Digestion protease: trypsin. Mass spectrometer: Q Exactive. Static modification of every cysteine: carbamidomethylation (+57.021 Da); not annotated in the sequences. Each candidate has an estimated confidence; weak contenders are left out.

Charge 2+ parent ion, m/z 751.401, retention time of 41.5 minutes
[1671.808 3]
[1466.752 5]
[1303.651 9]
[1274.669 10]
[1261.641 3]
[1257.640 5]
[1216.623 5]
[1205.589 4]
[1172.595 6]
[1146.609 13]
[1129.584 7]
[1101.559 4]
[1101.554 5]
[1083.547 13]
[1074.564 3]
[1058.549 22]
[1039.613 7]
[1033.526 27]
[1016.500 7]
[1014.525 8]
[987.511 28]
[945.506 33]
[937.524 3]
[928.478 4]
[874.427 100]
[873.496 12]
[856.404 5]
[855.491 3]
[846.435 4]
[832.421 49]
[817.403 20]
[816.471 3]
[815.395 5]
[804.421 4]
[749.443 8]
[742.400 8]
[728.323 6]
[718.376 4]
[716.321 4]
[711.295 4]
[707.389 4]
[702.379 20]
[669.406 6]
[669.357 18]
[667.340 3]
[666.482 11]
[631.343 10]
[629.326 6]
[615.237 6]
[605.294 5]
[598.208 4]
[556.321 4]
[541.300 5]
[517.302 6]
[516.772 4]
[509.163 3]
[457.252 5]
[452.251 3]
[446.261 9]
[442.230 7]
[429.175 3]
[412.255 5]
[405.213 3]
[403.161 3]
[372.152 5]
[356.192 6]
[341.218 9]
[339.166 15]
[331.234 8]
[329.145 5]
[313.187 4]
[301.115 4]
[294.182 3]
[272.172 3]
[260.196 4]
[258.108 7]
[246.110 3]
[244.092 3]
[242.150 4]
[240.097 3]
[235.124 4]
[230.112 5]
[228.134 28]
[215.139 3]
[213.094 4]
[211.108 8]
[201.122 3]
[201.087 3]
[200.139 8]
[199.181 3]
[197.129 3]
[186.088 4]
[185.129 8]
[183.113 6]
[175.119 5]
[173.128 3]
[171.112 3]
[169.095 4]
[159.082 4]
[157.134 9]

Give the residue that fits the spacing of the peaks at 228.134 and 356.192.
A difference of 128.058 is observed; it matches glutamine (Q), residue mass 128.059.

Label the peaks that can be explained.
  230.112 y(2)
  457.252 y(4)
  556.321 y(5)
  669.406 y(6)
  816.471 y(7)
  873.496 y(8)
  1033.526 y(9)
  1146.609 y(10)
  1274.669 y(11)
  228.134 b(2)
  356.192 b(3)
  1016.500 y(9)-NH3
  1129.584 y(10)-NH3
  1257.640 y(11)-NH3
  629.326 y(11)-NH3 2+
  211.108 b(2)-NH3
  339.166 b(3)-NH3
  452.251 b(4)-NH3
  815.395 b(7)-H2O
  928.478 b(8)-H2O
  200.139 a(2)
  742.400 precursor-H2O 2+

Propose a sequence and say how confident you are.
QVQICGFLVARPN
How sure: confident
Looks chimeric with: VQLAEQYLSSAALGDANADAIK/3 at m/z 750.05, with y(2) 260.196, y(3) 331.234, b(3) 341.218, b(4) 412.255, y(4) 446.261, y(5) 517.302, b(5) 541.300, y(6) 631.343, b(6) 669.357, y(7) 702.379, y(8) 817.403, b(7) 832.421, y(9) 874.427, b(8) 945.506, y(10) 987.511, y(11) 1058.549, y(13) 1216.623, b(12) 1261.641, y(14) 1303.651